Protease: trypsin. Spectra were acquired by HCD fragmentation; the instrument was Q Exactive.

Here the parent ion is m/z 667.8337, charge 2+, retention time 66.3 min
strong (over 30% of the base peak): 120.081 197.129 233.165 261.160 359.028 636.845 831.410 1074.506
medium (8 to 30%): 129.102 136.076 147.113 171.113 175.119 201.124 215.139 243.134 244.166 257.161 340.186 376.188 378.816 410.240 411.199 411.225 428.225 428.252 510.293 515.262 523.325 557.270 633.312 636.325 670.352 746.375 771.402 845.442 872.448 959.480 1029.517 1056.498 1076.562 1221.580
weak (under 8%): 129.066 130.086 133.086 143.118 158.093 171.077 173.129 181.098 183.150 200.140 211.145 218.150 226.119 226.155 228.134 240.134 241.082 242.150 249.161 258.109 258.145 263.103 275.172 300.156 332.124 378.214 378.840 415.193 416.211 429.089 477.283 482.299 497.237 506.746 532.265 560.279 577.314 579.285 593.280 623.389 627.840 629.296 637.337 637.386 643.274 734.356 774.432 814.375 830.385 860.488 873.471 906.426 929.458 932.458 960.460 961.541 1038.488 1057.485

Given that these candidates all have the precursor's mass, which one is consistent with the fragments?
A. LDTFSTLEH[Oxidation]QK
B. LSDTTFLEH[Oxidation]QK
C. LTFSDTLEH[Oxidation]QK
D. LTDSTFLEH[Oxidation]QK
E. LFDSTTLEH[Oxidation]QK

Answer E: LFDSTTLEH[Oxidation]QK. For the b and y ions, the match counts are 7 for A, 7 for B, 8 for C, 7 for D and 12 for E.

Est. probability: 90%
Peak annotations: 120.08 F immonium, 129.10 y1-H2O, 130.09 y1-NH3, 147.11 y1, 233.17 a2, 257.16 y2-H2O, 258.15 y2-NH3, 261.16 b2, 275.17 y2, 376.19 b3, 411.20 y3-NH3, 428.23 y3, 497.24 int. TLEH[Oxidation], 557.27 y4, 670.35 y5, 771.40 y6, 872.45 y7, 959.48 y8, 1056.50 y9-H2O, 1057.49 y9-NH3, 1074.51 y9, 1221.58 y10